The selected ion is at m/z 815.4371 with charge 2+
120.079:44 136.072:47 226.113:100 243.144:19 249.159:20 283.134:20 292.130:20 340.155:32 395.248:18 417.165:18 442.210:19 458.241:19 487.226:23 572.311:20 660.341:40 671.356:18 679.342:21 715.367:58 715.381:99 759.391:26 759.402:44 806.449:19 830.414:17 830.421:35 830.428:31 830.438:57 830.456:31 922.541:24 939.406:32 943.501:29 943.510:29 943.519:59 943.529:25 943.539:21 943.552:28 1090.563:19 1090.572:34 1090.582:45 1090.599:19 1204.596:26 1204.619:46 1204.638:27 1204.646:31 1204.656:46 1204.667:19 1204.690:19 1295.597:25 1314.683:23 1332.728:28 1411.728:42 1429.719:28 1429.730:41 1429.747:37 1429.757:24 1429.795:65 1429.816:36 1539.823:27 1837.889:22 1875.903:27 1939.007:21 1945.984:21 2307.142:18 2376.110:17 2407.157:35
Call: VTPQNFLAVLRGDAE (secure)
Modified residues: none
Monoisotopic mass: 1628.8522 Da
Error: +4.6 ppm
Intensity explained: 28%
Bond coverage: 8 of 14
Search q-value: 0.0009
Order taken from the database: V1-T2, L10-E15
Peak annotations:
ion	m/z
y6	660.341
y7	759.402
y8	830.438
y9	943.519
y10	1090.582
y11	1204.638
y12	1332.728
y13	1429.747
y13++	715.381
y12-H2O	1314.683
precursor-H2O++	806.449
internal PQNF	487.226
internal PQNFLA	671.356
imm(F)	120.079

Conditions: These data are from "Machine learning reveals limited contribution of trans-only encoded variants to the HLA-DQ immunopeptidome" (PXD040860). Sample organism: Homo sapiens. Conditions of this sample: run type: fraction series; strain: IHW09013; material: HLA-homozygous B lymphoblastoid cells; medium: RPMI with 15% fetal bovine serum and sodium pyruvate; extract: HLA-DQ-bound peptides (SPVL3 antibody affinity eluate); fraction: RP-HPLC fraction 26. Enzyme field: none; sample not digested. The measurements were made on TripleTOF 5600.